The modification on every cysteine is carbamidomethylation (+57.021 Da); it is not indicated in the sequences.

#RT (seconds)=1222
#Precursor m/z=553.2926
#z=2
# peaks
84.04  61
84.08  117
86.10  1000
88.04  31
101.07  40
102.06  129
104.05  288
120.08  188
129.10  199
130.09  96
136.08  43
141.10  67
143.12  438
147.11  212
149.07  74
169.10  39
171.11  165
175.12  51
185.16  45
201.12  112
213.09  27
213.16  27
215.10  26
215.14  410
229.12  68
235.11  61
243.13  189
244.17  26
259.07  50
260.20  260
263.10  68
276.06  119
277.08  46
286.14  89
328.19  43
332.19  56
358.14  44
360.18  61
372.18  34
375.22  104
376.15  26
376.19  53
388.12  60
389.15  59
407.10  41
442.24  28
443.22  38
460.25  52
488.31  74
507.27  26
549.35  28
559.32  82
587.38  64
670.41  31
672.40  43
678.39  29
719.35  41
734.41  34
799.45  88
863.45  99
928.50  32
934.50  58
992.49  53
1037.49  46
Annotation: 147.11 [y1], 260.20 [y2], 375.22 [y3], 488.31 [y4], 587.38 [y5], 734.41 [y6], 863.45 [y7], 992.49 [y8], 243.13 [b2], 372.18 [b3], 129.10 [y1-18], 130.09 [y1-17], 670.41 [y6-64], 799.45 [y7-64], 928.50 [y8-64], 215.14 [a2], 185.16 [internal VI-28], 201.12 [internal ID-28], 213.16 [internal VI], 229.12 [internal ID], 259.07 [internal EM(ox)-18], 277.08 [internal EM(ox)], 328.19 [internal VID], 358.14 [internal EM(ox)V-18], 376.15 [internal EM(ox)V], 84.04 [E-18 immonium], 84.08 [K-17 immonium], 86.10 [L/I immonium], 88.04 [D immonium], 102.06 [E immonium], 104.05 [M immonium]
First choice: LEEM(ox)VIDLK
Certainty: confident, 99%
Mods: oxidation on M4 | Molecular formula: C48H84N10O17S | Calculated monoisotopic mass: 1104.5737 Da | Mass error: -2.7 ppm | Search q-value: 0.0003 | Protein match: Aminotransferase, class I (COPRO5265_0556, B5Y814) | Protein positions: 158-166 | Organism: Coprothermobacter proteolyticus | Neutral mass: 1104.571 Da | Residues the ladder does not order: none

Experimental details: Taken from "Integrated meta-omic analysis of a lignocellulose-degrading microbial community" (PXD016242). Experimental condition: organism: SEM1b microbial consortium (Ruminiclostridium thermocellum, Coprothermobacter proteolyticus, Methanothermobacter thermautotrophicus and others); material: cells from culture; medium: spruce cellulose medium; time: 13 h. Digested with trypsin. Measured on Q Exactive (HCD).